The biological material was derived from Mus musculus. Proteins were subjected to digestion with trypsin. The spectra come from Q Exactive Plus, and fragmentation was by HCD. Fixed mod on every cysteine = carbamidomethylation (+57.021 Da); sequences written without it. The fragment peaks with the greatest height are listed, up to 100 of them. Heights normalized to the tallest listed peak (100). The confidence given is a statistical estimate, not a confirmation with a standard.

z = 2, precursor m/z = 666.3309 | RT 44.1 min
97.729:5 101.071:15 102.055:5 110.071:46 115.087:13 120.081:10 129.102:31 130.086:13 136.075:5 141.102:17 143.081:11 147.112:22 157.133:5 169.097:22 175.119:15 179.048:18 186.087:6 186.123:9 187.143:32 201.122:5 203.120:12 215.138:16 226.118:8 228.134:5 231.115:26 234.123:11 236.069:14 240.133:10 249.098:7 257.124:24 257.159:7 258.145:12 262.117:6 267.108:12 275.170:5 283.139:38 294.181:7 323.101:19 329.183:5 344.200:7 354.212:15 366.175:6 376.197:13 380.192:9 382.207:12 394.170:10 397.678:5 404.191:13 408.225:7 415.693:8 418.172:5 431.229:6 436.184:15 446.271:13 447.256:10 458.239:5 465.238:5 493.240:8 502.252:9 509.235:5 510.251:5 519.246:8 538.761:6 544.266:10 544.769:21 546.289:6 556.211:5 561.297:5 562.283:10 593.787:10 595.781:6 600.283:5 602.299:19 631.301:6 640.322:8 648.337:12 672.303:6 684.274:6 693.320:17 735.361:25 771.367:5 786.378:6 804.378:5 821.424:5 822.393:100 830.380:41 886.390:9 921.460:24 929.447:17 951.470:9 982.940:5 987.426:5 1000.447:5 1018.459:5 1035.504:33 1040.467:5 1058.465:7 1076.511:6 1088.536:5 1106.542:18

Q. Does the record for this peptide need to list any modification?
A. No, none.

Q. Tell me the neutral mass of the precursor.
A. With 1.00728 as the proton mass, (m/z − 1.00728) × 2 = 1330.647 Da.

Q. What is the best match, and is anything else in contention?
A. GAPANVSSSDLTGR (high, 99%)

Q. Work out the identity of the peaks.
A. a2 101.071; y1 175.119; b3 226.118; APA internal 240.133; PAN internal 283.139; PANV internal 382.207; b5-NH3 394.170; y4 446.271; b6-NH3 493.240; y5-NH3 544.266; y11-H2O 2+ 544.769; y5 561.297; y12-NH3 2+ 593.787; y12 2+ 602.299; y6-NH3 631.301; y7 735.361; b9 771.367; y8-H2O 804.378; y8 822.393; b10 886.390; y9 921.460; y10 1035.504; y11-H2O 1088.536; y11 1106.542
Apparently also in the isolation window: LEHEYIHNFK, 2+, precursor 665.33. Ions: y1 147.112; y2 294.181; b3 380.192; y3 408.225; b4 509.235; y6 821.424